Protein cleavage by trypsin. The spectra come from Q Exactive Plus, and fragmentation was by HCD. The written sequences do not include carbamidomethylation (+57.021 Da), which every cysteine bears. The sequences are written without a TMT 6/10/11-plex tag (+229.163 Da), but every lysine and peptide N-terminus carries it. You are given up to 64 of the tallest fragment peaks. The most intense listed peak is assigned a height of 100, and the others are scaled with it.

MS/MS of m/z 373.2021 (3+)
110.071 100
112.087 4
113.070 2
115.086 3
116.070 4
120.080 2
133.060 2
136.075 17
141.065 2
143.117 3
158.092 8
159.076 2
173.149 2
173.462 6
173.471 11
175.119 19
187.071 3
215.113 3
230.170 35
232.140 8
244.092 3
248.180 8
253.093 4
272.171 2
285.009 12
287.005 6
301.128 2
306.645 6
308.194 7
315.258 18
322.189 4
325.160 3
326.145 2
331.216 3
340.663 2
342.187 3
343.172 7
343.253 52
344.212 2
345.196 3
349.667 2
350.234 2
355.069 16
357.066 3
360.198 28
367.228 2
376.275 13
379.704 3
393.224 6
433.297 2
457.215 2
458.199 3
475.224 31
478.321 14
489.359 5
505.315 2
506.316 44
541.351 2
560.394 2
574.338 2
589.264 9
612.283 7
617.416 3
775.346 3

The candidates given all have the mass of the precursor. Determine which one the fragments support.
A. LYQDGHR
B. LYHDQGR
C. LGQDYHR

Answer: B

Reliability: 0.99
Assignments:
immonium H	110.071
immonium R-NH3	112.087
immonium Y	136.075
y1-NH3	158.092
y1	175.119
y2-NH3	215.113
cleaved tag	230.170
y2	232.140
int(DQ)	244.092
int(HD)	253.093
int(YH)	301.128
y5 2+	306.645
a1	315.258
b3 2+	322.189
y3-H2O	342.187
y3-NH3	343.172
b1	343.253
y3	360.198
b4 2+	379.704
y4-H2O	457.215
y4-NH3	458.199
y4	475.224
a2	478.321
b2	506.316
y5	612.283
y6	775.346